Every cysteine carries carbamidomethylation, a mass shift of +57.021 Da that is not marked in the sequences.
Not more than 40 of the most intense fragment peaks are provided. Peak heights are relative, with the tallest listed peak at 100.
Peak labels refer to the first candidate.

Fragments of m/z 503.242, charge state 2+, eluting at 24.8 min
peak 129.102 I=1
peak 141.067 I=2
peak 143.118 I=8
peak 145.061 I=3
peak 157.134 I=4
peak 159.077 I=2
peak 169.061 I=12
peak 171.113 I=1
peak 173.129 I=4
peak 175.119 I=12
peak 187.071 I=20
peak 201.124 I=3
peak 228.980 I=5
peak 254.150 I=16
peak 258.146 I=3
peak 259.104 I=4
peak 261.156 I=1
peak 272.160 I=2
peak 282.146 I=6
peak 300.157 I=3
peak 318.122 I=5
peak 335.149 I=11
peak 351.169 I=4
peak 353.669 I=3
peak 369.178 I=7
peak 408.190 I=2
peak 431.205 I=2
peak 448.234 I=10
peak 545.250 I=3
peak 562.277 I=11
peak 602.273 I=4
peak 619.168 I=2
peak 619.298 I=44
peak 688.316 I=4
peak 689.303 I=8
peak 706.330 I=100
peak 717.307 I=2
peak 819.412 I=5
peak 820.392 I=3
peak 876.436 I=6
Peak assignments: 175.119 [y1 +R], 335.149 [y2 +C], 448.234 [y3 +L], 562.277 [y4 +N], 619.298 [y5 +G], 706.330 [y6 +S], 353.669 [y6^2], 819.412 [y7 +I], 876.436 [y8 +G], 187.071 [b2 +EG], 300.157 [b3 +I], 318.122 [y2-NH3], 431.205 [y3-NH3], 545.250 [y4-NH3], 602.273 [y5-NH3], 688.316 [y6-H2O], 689.303 [y6-NH3], 169.061 [b2-H2O], 282.146 [b3-H2O], 369.178 [b4-H2O], 159.077 [a2], 272.160 [a3], 143.118 [int(GI-CO)], 145.061 [int(SG)], 171.113 [int(GI)], 173.129 [int(IS-CO)], 201.124 [int(IS)], 258.146 [int(GIS)], 259.104 [int(SGN)]
Matches: {"EGISGNLCR": "99%"}
Elemental formula: C39H68N14O15S | Calculated mass: 1004.4709 Da | Bond coverage: 8 of 8 | Order taken from the database: none

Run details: For digestion, trypsin was used. Spectra were acquired by HCD fragmentation; the instrument was Orbitrap Exploris 480.